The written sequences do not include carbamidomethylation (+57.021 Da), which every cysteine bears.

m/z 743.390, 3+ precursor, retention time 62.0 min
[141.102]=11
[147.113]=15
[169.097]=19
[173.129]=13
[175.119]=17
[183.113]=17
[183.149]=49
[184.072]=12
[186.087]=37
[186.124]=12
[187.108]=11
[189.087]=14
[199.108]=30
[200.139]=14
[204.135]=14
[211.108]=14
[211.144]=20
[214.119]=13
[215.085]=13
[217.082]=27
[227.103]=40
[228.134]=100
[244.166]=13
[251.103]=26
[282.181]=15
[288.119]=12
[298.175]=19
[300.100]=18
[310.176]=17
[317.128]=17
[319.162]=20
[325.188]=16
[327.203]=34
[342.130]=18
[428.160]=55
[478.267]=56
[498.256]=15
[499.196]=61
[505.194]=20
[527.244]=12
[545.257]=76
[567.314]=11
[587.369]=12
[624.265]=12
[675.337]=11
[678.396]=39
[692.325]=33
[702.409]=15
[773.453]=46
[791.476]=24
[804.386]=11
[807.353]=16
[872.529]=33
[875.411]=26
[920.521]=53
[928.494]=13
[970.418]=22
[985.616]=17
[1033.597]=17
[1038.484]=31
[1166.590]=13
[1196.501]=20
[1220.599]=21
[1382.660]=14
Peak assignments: 147.113 = y1, 310.176 = y2, 478.267 = y4, 928.494 = y8, 1220.599 = y10, 228.134 = b2, 327.203 = b3, 211.108 = b2-NH3, 200.139 = a2
Peptide matches: {"INVAPISAELYEAELHPAYK": 0.90}
PTMs: none | Theoretical neutral mass: 2227.1525 Da | Matched intensity: 18% | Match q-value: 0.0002 | Measured neutral mass: 2227.148 Da | Residues the ladder does not order: I1-N2, A4-L10, Y11-E12, A13-H16, P17-A18

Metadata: Organism(s): Madurella mycetomatis. Conditions of this sample: strain: MM55; material: mycelia; treatment: iron limitation; time: 7 days; medium: iron-deplete yeast nitrogen base with glucose and glutamine, pH 6.5; extract: SDS lysate, FASP tryptic digest. The sample was digested using trypsin. MS2 spectra: HCD, acquired on Q Exactive.